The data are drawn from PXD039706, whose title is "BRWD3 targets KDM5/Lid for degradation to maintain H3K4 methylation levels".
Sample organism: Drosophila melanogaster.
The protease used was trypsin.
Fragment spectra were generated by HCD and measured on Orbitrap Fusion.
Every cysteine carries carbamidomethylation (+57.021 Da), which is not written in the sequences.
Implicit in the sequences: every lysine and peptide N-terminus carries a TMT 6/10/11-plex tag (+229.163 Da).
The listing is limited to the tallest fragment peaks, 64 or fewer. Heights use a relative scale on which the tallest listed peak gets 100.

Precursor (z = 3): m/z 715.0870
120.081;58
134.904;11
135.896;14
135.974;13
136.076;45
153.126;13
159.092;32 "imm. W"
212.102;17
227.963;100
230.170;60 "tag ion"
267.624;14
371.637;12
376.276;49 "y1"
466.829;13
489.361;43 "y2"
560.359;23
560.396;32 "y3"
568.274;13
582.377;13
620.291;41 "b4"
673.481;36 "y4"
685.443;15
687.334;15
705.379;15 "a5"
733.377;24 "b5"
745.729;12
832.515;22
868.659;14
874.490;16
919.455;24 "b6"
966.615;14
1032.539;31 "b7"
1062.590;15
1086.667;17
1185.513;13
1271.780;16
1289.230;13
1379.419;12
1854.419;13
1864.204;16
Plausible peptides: {"MDGSIWLGPNAVLALK": 0.90}
Molecular formula: C93[13C]8H165N21[15N]2O25S | Theoretical neutral mass: 2142.2277 Da | Share of listed intensity explained: 40% | Bond coverage: 8 of 15 | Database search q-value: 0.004 | Source protein: L-2-hydroxyglutarate dehydrogenase, mitochondrial (L2HGDH, Q9VJ28) | Location: 307-322 | Species: Drosophila melanogaster | Neutral mass: 2142.239 Da